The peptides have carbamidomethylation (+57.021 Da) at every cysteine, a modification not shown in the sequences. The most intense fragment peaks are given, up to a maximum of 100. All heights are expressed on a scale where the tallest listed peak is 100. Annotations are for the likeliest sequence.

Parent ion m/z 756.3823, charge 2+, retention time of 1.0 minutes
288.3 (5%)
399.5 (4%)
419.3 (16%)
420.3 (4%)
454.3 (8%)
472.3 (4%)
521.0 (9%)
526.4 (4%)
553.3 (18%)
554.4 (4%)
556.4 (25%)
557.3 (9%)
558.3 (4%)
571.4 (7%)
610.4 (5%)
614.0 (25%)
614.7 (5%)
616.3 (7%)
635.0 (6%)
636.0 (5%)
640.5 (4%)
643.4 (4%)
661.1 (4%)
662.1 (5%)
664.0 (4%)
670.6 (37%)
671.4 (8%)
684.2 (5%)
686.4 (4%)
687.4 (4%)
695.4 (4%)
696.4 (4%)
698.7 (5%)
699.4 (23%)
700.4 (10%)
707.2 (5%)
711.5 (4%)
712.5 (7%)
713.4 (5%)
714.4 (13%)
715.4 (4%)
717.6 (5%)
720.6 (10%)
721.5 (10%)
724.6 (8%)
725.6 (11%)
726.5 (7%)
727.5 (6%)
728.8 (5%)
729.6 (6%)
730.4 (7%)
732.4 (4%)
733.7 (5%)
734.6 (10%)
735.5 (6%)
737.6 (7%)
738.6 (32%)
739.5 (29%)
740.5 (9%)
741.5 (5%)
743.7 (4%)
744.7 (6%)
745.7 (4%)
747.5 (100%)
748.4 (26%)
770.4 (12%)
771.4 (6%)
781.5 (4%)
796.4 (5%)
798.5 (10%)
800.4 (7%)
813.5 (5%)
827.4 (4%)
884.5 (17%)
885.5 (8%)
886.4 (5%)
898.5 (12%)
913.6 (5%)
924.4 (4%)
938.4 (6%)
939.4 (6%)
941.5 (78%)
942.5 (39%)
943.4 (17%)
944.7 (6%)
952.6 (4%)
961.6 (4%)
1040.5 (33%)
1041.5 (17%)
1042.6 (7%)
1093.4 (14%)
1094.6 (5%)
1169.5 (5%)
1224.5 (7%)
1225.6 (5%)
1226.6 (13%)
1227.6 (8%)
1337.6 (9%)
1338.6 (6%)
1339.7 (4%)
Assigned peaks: y2 = 288.3; y3 = 419.3; y3 iso1 = 420.3; b5-H2O = 454.3; b5 = 472.3; y9^2+ = 521.0; b6-H2O = 553.3; b6-H2O iso1 = 554.4; y4 = 556.4; y4 iso1 = 557.3; b6 = 571.4; b7-H2O = 610.4; y11^2+ = 614.0; y12^2+ = 670.6; y5 = 699.4; y5 iso1 = 700.4; a8 = 714.4; prec-H2O^2+ = 747.5; y6 = 770.4; y6 iso1 = 771.4; b9-NH3 = 796.4; b9 = 813.5; y7 = 884.5; y7 iso1 = 885.5; y8-NH3 = 924.4; b10-H2O = 938.4; y8 = 941.5; y8 iso1 = 942.5; y9 = 1040.5; y9 iso1 = 1041.5; b11 = 1093.4; b11 iso1 = 1094.6; y10 = 1169.5; b12 = 1224.5; b12 iso1 = 1225.6; y11 = 1226.6; y11 iso1 = 1227.6; b13 = 1337.6; b13 iso1 = 1338.6
Possible peptides:
- ATLGEVGNAE[Methyl]HMLR, 0.90
Modifications: methylation on E10
Monoisotopic mass: 1510.7562 Da
Bonds covered: 12 of 13
Order not fixed by the main ion series: A1-T2

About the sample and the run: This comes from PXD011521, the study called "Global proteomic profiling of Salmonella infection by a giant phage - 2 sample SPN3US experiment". The protein sample was treated with trypsin for digestion. The mass spectrometer used for acquisition was LTQ Orbitrap Velos. Fragment tolerance: 0.5 m/z.